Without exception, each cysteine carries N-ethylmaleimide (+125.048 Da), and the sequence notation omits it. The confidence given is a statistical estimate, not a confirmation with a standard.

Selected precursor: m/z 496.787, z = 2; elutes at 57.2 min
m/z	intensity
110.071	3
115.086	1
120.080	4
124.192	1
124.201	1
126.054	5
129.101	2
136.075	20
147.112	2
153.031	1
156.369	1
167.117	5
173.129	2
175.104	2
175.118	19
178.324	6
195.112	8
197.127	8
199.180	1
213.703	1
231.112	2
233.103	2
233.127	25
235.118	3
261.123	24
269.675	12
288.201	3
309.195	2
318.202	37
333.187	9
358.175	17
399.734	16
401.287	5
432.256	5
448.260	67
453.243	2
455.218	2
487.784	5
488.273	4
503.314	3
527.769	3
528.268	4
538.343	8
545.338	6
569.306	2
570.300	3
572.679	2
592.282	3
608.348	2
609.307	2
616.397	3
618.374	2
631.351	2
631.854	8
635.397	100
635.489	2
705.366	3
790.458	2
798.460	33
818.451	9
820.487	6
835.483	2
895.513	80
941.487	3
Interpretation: PPYPHLLR
Confidence in the match: 0.99
Modified residues: none
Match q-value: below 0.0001
Termini: one end was not made by the enzyme
Order not shown by the fragments: none
Peak assignments: Imm-H at 110.071 | Imm-Y at 136.075 | a2 at 167.117 | y1 at 175.118 | b2 at 195.112 | int PY-CO at 233.127 | int PH at 235.118 | int PY at 261.123 | y4²⁺ at 269.675 | y2 at 288.201 | y5²⁺ at 318.202 | b3 at 358.175 | y6²⁺ at 399.734 | y3 at 401.287 | y7²⁺ at 448.260 | p-H2O²⁺ at 487.784 | p-NH3²⁺ at 488.273 | y4 at 538.343 | b5 at 592.282 | y5-NH3 at 618.374 | y5 at 635.397 | b6 at 705.366 | a7 at 790.458 | y6 at 798.460 | b7 at 818.451 | y7 at 895.513

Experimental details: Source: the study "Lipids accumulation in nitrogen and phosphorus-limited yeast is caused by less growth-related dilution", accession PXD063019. The study covers Yarrowia lipolytica and Rhodotorula toruloides. Recorded for this sample: strain: IFO0880; material: cells; method: label-free data-dependent acquisition, Orbitrap Fusion Lumos. Peptides were generated by digestion with trypsin. The experiment used HCD for fragmentation.